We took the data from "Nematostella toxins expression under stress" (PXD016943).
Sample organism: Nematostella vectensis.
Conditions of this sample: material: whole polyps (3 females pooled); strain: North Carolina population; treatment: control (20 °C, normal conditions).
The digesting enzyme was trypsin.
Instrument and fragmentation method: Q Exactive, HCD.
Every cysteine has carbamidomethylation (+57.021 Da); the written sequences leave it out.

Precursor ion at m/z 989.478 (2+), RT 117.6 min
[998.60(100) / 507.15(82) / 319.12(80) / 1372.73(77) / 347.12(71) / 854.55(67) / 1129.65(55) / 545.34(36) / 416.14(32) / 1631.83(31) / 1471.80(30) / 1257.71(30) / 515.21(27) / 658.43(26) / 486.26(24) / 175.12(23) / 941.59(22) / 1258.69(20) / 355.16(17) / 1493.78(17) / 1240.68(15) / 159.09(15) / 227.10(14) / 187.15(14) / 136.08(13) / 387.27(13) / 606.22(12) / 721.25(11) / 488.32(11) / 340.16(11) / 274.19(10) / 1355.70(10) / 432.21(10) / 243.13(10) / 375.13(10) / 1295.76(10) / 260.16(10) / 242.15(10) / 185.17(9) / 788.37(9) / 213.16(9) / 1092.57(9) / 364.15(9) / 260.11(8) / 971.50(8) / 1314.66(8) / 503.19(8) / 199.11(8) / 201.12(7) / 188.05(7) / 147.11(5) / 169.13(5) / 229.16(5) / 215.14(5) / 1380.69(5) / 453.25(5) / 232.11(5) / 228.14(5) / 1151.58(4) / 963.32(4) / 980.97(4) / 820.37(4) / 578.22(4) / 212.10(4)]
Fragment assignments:
| m/z | ion |
|---|---|
| 175.12 | y1+ +R |
| 274.19 | y2+ +V |
| 387.27 | y3+ +I |
| 488.32 | y4+ +T |
| 545.34 | y5+ +G |
| 658.43 | y6+ +L |
| 854.55 | y8+ +PV |
| 941.59 | y9+ +S |
| 998.60 | y10+ +G |
| 1129.65 | y11+ +M |
| 1257.71 | y12+ +Q |
| 1372.73 | y13+ +D |
| 1471.80 | y14+ +V |
| 1631.83 | y15+ +C |
| 347.12 | b2+ +CW |
| 507.15 | b3+ +C |
| 606.22 | b4+ +V |
| 721.25 | b5+ +D |
| 1240.68 | y12-NH3+ |
| 1355.70 | y13-NH3+ |
| 963.32 | b7-NH3+ |
| 319.12 | a2+ |
| 578.22 | a4+ |
| 185.17 | internal VL-CO |
| 187.15 | internal TI-CO |
| 213.16 | internal VL |
| 215.14 | internal TI |
| 232.11 | internal CV-CO |
| 260.11 | internal CV |
| 375.13 | internal CVD |
| 503.19 | internal CVDQ |
| 159.09 | Imm-W |
Call: CWCVDQMGSPVLGTIVR, probability 0.99
Monoisotopic mass: 1976.9271 Da | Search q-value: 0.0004 | Source protein: Thyroglobulin type-1 domain-containing protein (NEMVEDRAFT_v1g111823, A7SB04) | Position in protein: 29-45 | Protein's organism: Nematostella vectensis | Neutral mass: 1976.941 Da | Cleavage: one end was not made by the enzyme | Stretches of unproven order: C1-W2, P10-V11